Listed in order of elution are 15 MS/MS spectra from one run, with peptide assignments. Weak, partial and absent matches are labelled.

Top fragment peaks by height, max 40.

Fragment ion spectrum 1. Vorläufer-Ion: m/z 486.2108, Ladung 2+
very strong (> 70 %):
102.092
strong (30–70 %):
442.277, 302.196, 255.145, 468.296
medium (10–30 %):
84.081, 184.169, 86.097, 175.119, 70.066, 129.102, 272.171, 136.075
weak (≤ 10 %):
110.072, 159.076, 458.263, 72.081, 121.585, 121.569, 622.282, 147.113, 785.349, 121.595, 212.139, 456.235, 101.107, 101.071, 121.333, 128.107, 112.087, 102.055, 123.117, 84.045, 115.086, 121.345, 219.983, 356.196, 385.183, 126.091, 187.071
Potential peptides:
  DAYC(+57.02)SEVK (90%)
Modifications: carbamidomethylation on C4; Error: +0.5 ppm; Intensity explained: 20%; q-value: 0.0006; Species: Homo sapiens; Precursor neutral mass: 970.407 Da
Fragment assignments:
* 147.113 = y1
* 622.282 = y5
* 785.349 = y6
* 187.071 = b2
* 129.102 = y1-H2O
* 159.076 = a2
* 72.081 = imm(V)
* 84.045 = imm(E-H2O)
* 84.081 = imm(K-NH3)
* 101.107 = imm(K)
* 102.055 = imm(E)
* 136.075 = imm(Y)

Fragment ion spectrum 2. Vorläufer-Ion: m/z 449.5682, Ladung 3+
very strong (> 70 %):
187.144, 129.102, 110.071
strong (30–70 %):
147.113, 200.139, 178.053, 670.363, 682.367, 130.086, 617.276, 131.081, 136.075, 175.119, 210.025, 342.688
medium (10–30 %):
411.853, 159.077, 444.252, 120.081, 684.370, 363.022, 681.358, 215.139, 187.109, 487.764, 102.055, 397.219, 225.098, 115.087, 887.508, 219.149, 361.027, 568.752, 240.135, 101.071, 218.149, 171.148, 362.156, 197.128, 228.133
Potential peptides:
  SADVSPTTEGVKR (90%)
Modifications: none; Error: -0.7 ppm; Intensity explained: 14%; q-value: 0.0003; Species: Homo sapiens; Precursor neutral mass: 1345.683 Da
Fragment assignments:
* 175.119 = y1
* 887.508 = y8
* 444.252 = y8++
* 487.764 = y9++
* 159.077 = b2
* 131.081 = a2
* 102.055 = imm(E)

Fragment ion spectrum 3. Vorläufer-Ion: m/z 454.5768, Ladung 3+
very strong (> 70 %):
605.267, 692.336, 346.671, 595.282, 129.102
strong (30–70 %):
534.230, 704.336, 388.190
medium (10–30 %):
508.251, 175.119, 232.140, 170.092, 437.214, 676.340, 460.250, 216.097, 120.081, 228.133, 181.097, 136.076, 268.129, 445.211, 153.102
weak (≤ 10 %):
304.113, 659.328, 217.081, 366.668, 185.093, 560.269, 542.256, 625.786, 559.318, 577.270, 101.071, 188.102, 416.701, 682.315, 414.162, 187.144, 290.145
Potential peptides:
  NAAYNLGVAEAIR (90%)
Modifications: none; Error: -1.0 ppm; Intensity explained: 18%; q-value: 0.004; Species: Homo sapiens; Precursor neutral mass: 1360.709 Da
Fragment assignments:
* 175.119 = y1
* 559.318 = y5
* 534.230 = b5
* 704.336 = b7
* 676.340 = a7
* 136.076 = imm(Y)

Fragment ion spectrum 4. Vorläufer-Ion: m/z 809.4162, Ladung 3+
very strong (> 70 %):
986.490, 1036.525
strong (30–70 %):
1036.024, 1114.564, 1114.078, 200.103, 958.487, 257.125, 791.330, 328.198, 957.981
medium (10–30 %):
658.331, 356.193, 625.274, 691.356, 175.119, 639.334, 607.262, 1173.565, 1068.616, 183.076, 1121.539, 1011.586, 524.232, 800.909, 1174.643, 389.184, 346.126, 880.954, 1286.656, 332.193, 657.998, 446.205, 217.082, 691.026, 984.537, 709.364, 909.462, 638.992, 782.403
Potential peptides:
  AQGVVGPGPHEEQRPYPQGLPGR (90%)
Modifications: none; Error: +0.7 ppm; Intensity explained: 60%; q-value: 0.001; Species: Homo sapiens; Precursor neutral mass: 2425.227 Da
Fragment assignments:
* 175.119 = y1
* 984.537 = y9
* 880.954 = y15++
* 909.462 = y16++
* 957.981 = y17++
* 986.490 = y18++
* 1036.024 = y19++
* 1114.078 = y21++
* 200.103 = b2
* 257.125 = b3
* 356.193 = b4
* 183.076 = b2-NH3
* 328.198 = a4
* 389.184 = int(YPQ)
* 446.205 = int(YPQG)
* 958.487 = y17++ 13C
* 1036.525 = y19++ 13C

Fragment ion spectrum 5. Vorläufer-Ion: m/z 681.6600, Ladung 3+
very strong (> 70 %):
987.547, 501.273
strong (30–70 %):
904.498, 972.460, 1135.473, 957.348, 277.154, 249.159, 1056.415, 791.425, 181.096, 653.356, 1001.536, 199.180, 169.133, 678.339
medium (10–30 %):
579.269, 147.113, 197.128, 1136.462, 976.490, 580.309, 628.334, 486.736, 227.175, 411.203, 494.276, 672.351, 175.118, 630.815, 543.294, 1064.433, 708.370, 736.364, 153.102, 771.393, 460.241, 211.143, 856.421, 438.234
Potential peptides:
  HTGSGEDESGVPVLVTSESR (90%)
Modifications: none; Error: +1.4 ppm; Intensity explained: 29%; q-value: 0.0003; Species: Homo sapiens; Precursor neutral mass: 2041.958 Da
Fragment assignments:
* 175.118 = y1
* 579.269 = y5
* 678.339 = y6
* 791.425 = y7
* 987.547 = y9
* 494.276 = y9++
* 957.348 = b10
* 1056.415 = b11
* 1135.473 = b12-H2O

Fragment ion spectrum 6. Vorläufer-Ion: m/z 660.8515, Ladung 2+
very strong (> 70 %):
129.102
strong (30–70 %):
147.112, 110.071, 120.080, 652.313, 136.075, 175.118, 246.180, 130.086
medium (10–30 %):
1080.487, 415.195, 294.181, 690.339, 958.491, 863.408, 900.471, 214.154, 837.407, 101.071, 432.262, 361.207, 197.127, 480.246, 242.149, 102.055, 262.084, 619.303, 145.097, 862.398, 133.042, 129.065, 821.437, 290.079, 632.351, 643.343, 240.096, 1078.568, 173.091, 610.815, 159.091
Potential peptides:
  FSKHDIIGEFK (99%)
Modifications: none; Error: +0.8 ppm; Intensity explained: 39%; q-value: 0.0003; Species: Homo sapiens; Precursor neutral mass: 1319.688 Da
Fragment assignments:
* 147.112 = y1
* 294.181 = y2
* 480.246 = y4
* 821.437 = y7
* 958.491 = y8
* 129.102 = y1-H2O
* 130.086 = y1-NH3
* 102.055 = imm(E)
* 110.071 = imm(H)
* 120.080 = imm(F)

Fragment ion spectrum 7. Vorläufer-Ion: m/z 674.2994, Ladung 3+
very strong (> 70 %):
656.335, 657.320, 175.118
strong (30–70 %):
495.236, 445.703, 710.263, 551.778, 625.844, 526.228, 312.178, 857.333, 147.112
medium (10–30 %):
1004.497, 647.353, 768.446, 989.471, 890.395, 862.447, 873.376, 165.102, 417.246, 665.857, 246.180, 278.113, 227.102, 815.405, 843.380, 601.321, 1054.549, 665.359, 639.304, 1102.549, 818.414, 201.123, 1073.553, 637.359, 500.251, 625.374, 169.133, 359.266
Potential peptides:
  FQSHLGHEDLFSC(+57.02)C(+57.02)QR (90%)
Modifications: carbamidomethylation on C13 and carbamidomethylation on C14; Error: +4.2 ppm; Intensity explained: 18%; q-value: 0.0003; Species: Homo sapiens; Precursor neutral mass: 2019.876 Da
Fragment assignments:
* 175.118 = y1
* 710.263 = y5
* 857.333 = y6
* 873.376 = y14++
* 526.228 = b9++

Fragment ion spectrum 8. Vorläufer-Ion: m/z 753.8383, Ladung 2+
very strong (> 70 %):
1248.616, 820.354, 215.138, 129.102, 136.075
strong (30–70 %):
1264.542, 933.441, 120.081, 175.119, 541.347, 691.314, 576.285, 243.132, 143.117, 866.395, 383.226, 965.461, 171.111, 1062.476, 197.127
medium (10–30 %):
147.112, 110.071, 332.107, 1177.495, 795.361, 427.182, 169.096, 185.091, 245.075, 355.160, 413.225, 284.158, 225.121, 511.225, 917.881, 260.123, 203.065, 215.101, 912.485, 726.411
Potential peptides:
  ELSDEIEDYTHR (99%)
Modifications: none; Error: -0.9 ppm; Intensity explained: 52%; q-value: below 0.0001; Species: Homo sapiens; Precursor neutral mass: 1505.662 Da
Fragment assignments:
* 175.119 = y1
* 413.225 = y3
* 576.285 = y4
* 691.314 = y5
* 820.354 = y6
* 933.441 = y7
* 1062.476 = y8
* 1177.495 = y9
* 1264.542 = y10
* 243.132 = b2
* 225.121 = b2-H2O
* 427.182 = b4-H2O
* 215.138 = a2
* 203.065 = int(SD)
* 245.075 = int(DE)
* 332.107 = int(SDE)
* 110.071 = imm(H)
* 136.075 = imm(Y)

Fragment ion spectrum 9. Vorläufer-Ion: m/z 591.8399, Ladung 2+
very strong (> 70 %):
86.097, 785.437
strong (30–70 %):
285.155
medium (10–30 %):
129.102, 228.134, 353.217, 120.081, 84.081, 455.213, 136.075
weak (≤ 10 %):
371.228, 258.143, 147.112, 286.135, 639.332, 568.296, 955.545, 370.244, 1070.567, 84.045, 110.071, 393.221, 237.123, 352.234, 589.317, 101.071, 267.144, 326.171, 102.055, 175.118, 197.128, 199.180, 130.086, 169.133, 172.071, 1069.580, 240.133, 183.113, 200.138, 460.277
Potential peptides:
  INGIPVEELAK (99%)
Modifications: none; Error: -0.3 ppm; Intensity explained: 76%; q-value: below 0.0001; Species: Homo sapiens; Precursor neutral mass: 1181.665 Da
Fragment assignments:
* 147.112 = y1
* 460.277 = y4
* 589.317 = y5
* 785.437 = y7
* 393.221 = y7++
* 955.545 = y9
* 1069.580 = y10
* 228.134 = b2
* 285.155 = b3
* 129.102 = y1-H2O
* 130.086 = y1-NH3
* 267.144 = b3-H2O
* 200.138 = a2
* 169.133 = int(PV-CO)
* 172.071 = int(NG)
* 197.128 = int(PV)
* 326.171 = int(PVE)
* 455.213 = int(PVEE)
* 568.296 = int(PVEEL)
* 639.332 = int(PVEELA)
* 84.045 = imm(E-H2O)
* 84.081 = imm(K-NH3)
* 86.097 = imm(L/I)
* 102.055 = imm(E)

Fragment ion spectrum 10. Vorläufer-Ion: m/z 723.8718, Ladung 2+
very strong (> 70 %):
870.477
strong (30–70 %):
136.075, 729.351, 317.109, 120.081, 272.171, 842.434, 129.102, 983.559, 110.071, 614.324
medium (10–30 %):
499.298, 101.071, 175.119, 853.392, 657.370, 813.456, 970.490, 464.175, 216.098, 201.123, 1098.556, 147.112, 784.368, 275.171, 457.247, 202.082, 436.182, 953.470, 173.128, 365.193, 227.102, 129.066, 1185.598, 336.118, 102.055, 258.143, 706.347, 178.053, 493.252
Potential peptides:
  SNDFIGGVSLGPGAR (99%)
Modifications: none; Error: +1.9 ppm; Intensity explained: 40%; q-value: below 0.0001; Species: Homo sapiens; Precursor neutral mass: 1445.729 Da
Fragment assignments:
* 175.119 = y1
* 457.247 = y5
* 657.370 = y7
* 813.456 = y9
* 870.477 = y10
* 983.559 = y11
* 202.082 = b2
* 317.109 = b3
* 464.175 = b4
* 614.324 = y13-H2O++
* 436.182 = a4
* 258.143 = int(SLG)
* 120.081 = imm(F)

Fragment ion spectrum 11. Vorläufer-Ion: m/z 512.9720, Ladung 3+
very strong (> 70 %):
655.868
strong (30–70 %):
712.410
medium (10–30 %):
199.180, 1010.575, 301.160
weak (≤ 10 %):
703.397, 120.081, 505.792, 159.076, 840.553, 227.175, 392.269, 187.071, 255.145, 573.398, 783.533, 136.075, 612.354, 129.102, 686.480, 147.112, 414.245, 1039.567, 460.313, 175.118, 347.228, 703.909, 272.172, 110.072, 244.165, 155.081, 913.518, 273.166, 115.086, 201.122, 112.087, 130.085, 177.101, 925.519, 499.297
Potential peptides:
  ILSGRPPLGFLNPR (99%)
Modifications: none; Error: +0.4 ppm; Intensity explained: 73%; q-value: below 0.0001; Species: Homo sapiens; Precursor neutral mass: 1535.894 Da
Fragment assignments:
* 175.118 = y1
* 272.172 = y2
* 499.297 = y4
* 913.518 = y8
* 1010.575 = y9
* 505.792 = y9++
* 612.354 = y11++
* 655.868 = y12++
* 712.410 = y13++
* 227.175 = b2
* 255.145 = y2-NH3
* 199.180 = a2
* 201.122 = int(LS)
* 301.160 = int(SGR)
* 414.245 = int(LSGR)
* 112.087 = imm(R-NH3)
* 120.081 = imm(F)
Looks chimeric with: DAGPLLISLK/2 at m/z 513.81, with y1 147.112, b2 187.071, y3 347.228, y4 460.313, y5 573.398, y6 686.480, y7 783.533, y8 840.553

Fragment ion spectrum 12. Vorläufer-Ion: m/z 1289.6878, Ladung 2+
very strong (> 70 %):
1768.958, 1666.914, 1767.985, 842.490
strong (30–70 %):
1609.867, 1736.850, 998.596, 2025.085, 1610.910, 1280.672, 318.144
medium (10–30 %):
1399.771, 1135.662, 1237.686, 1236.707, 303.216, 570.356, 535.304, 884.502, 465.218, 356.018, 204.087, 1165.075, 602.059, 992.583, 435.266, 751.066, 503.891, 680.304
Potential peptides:
  FSTFAGSITGPLYTHRPPITISSK (90%)
Modifications: none; Error: +0.7 ppm; Intensity explained: 61%; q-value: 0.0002; Species: Homo sapiens; Precursor neutral mass: 2577.361 Da
Fragment assignments:
* 535.304 = y5
* 842.490 = y8
* 998.596 = y9
* 1135.662 = y10
* 1236.707 = y11
* 1399.771 = y12
* 1666.914 = y15
* 1767.985 = y16
* 884.502 = y16++
* 2025.085 = y19
* 1736.850 = b16
* 318.144 = b3-H2O
* 465.218 = b4-H2O
* 680.304 = b7-H2O
* 1280.672 = prec-H2O++

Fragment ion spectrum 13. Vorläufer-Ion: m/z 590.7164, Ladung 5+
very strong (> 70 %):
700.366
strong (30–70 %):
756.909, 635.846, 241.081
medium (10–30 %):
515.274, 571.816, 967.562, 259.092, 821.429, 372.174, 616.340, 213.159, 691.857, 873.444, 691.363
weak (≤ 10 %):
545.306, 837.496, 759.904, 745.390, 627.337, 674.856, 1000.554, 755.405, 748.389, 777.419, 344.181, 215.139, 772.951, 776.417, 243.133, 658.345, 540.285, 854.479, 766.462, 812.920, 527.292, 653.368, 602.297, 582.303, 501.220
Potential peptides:
  QKHPDKDLEQLVGIANYYALLHQQK (90%)
Modifications: none; Error: -1.8 ppm; Intensity explained: 11%; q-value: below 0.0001; Species: Homo sapiens; Precursor neutral mass: 2948.546 Da
Fragment assignments:
* 540.285 = y4
* 653.368 = y5
* 766.462 = y6
* 837.496 = y7
* 1000.554 = y8
* 582.303 = y9++
* 674.856 = y11++
* 759.904 = y13++
* 658.345 = b11-NH3++

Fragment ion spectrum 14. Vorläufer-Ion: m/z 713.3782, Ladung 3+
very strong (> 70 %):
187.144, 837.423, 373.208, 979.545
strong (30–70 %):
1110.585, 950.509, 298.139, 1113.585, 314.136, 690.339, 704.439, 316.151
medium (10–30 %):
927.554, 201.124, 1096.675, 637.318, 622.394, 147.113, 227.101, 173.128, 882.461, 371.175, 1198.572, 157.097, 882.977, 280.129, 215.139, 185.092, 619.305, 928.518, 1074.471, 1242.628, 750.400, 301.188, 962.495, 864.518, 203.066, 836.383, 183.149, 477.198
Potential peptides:
  TIC(+57.02)PLC(+57.02)NTTELLLHVPEK (60%)
Precursor neutral mass: 2137.113 Da
Fragment assignments:
* 147.113 = y1
* 373.208 = y3
* 962.495 = y16++
* 215.139 = b2
* 187.144 = a2
* 371.175 = int(IC(+57.02)P)

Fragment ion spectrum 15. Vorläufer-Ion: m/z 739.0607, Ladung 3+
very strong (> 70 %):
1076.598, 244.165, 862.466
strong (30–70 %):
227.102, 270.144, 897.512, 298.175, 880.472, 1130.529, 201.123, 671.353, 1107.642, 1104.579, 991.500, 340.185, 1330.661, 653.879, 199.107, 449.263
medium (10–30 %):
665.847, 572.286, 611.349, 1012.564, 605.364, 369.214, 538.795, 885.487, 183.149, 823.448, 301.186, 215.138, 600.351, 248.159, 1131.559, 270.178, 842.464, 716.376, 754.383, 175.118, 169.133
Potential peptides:
  LGC(+57.02)QIVLTPELEGAEFTLPK (90%)
Modifications: carbamidomethylation on C3; Error: -0.2 ppm; Intensity explained: 31%; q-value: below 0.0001; Species: Homo sapiens; Precursor neutral mass: 2214.160 Da
Fragment assignments:
* 244.165 = y2
* 605.364 = y5
* 862.466 = y8
* 991.500 = y9
* 1104.579 = y10
* 665.847 = y12++
* 716.376 = y13++
* 572.286 = b5
* 671.353 = b6
* 885.487 = b8
* 340.185 = int(PEL)

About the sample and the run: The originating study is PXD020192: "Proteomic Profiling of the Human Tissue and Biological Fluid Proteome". The sample was sourced from Homo sapiens. Experimental condition: material: frontal cortex; clinical group: normal. Enzyme: trypsin. Which instrument and fragmentation? Q Exactive HF and HCD.